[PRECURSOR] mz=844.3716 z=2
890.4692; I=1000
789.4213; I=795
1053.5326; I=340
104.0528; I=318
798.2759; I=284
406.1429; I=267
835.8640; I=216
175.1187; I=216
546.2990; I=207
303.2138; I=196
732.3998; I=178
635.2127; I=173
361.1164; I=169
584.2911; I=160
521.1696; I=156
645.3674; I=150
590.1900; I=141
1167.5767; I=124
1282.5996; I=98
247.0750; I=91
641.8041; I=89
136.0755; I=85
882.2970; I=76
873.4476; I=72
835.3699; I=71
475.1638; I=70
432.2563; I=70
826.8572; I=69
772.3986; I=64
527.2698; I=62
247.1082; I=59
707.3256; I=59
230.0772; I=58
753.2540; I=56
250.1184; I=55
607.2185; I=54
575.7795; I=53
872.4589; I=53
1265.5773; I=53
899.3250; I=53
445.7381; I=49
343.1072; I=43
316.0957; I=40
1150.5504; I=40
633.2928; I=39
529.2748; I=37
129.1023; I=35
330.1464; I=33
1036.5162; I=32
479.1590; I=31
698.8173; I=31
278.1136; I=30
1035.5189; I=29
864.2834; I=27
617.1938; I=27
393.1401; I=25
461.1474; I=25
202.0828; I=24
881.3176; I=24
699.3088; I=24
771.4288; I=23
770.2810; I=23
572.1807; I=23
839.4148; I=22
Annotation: 175.1187: y1 +R, 303.2138: y2 +K, 432.2563: y3 +E, 546.2990: y4 +N, 645.3674: y5 +V, 732.3998: y6 +S, 789.4213: y7 +G, 890.4692: y8 +T, 445.7381: y8²⁺, 1053.5326: y9 +Y, 527.2698: y9²⁺, 1167.5767: y10 +N, 584.2911: y10²⁺, 1282.5996: y11 +D, 641.8041: y11²⁺, 707.3256: y12²⁺ +M, 406.1429: b3 +[-17.0265]-QYM, 521.1696: b4 +D, 635.2127: b5 +N, 798.2759: b6 +Y, 899.3250: b7 +T, 529.2748: y4-NH3, 772.3986: y7-NH3, 872.4589: y8-H2O, 873.4476: y8-NH3, 1035.5189: y9-H2O, 1150.5504: y10-NH3, 575.7795: y10-NH3²⁺, 1265.5773: y11-NH3, 633.2928: y11-NH3²⁺, 698.8173: y12-NH3²⁺, 881.3176: b7-H2O, 882.2970: b7-NH3, 247.1082: a2, 607.2185: a5, 770.2810: a6, 835.3699: precursor-H2O²⁺, 835.8640: precursor-NH3²⁺, 202.0828: int DN-CO, 230.0772: int DN, 247.0750: int MD, 250.1184: int NY-CO, 278.1136: int NY, 361.1164: int MDN, 393.1401: int DNY, 104.0528: immonium M, 136.0755: immonium Y, 1036.5162: y9-H2O+i
Best candidate: [-17.0265]-QYMDNYTGSVNEKR - confident
Molecular formula: C71H106N20O26S
Calculated mass: 1686.7308 Da
Bond coverage: 12 of 13
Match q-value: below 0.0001
From protein: Polyribonucleotide nucleotidyltransferase (pnp, B2UNA9)
Precursor neutral mass: 1686.729 Da
Residues the ladder does not order: Q1-Y2

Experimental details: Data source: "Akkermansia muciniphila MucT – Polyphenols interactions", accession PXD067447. Biological source: Akkermansia muciniphila ATCC BAA-835. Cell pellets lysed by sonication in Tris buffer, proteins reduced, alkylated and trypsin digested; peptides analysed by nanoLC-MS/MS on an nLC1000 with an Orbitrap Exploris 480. Experimental condition: strain: MucT (ATCC BAA-835); material: cells; medium: basal medium; treatment: vehicle control; time: 21 h. The protease here was trypsin. Run on Orbitrap Exploris 480, fragmented with HCD.